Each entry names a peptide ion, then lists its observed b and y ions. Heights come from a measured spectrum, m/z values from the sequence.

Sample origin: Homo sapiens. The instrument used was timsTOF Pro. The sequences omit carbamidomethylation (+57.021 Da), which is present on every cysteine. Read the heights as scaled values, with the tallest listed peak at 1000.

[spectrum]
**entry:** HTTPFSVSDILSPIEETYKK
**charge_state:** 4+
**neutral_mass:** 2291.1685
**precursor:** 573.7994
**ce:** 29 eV
       M/Z norm. int. assignment
================================
   239.114        724         b2
   340.162        333         b3
   385.695        354       b7++
   437.214        418         b4
   438.271        809         y3
   504.274        546       y8++
   539.319        255         y4
   543.267        404      b10++
   547.790       1000       y9++
   584.283        745         b5
   604.332        433      y10++
   643.325        525      b12++
   668.361        326         y5
   671.315        589         b6
   718.388        461      y12++
   761.904        801      y13++
   770.383        206         b7
   797.404        660         y6
   854.954        390      y15++
   910.488        234         y7
   928.488        248      y16++
   972.442        362         b9
  1007.541        418         y8
  1094.573        482         y9
  1207.657        475        y10

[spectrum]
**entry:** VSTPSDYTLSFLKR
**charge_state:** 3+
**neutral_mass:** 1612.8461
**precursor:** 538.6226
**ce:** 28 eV
       M/Z norm. int. assignment
================================
   282.187        415       y4++
   416.298        278         y3
   514.300        541       y8++
   563.366        306         y4
   615.330        302      y10++
   650.398        222         y5
   663.856       1000      y11++
   714.380        411      y12++
   757.896        323      y13++
   763.482        367         y6
   864.530        452         y7
  1027.594        282         y8
  1229.652         73        y10

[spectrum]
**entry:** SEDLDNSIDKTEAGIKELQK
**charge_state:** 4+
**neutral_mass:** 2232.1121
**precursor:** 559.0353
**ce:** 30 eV
       M/Z norm. int. assignment
================================
   217.082       1000         b2
   275.171        493         y2
   332.109        366         b3
   388.255        556         y3
   443.771        634       y8++
   517.298        387         y4
   622.864        563      y11++
   645.393        324         y5
   680.378        282      y12++
   736.920        690      y13++
   780.436        493      y14++
   815.499        423         y7
   837.457        401      y15++
   894.971        944      y16++
  1015.578        345         y9
  1244.721        183        y11

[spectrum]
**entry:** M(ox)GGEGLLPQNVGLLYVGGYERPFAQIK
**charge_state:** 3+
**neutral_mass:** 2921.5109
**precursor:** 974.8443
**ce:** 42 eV
       M/Z norm. int. assignment
================================
   391.128        669         b4
   448.150        464         b5
   561.234        616         b6
   576.314       1000       y9++
   604.825        812      y10++
   633.336        812      y11++
   674.318        812         b7
   682.870        625      y12++
   703.414        473         y6
   820.943        571      y14++
   859.515        616         y7
   877.485        205      y15++
   905.996        857      y16++
  1125.108        357      y20++
  1181.650        732      y21++
  1238.192        902      y22++
  1364.732        438        y12

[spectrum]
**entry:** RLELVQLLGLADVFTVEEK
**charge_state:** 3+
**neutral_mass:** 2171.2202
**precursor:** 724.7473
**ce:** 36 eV
       M/Z norm. int. assignment
================================
   306.197       1000       b5++
   504.266        786         y4
   519.261        171       y9++
   611.388        530         b5
   739.446        427         b6
   752.383        291         y6
   851.451        453         y7
   852.530        436         b7
  1037.515        539         y9
  1320.705         94        y12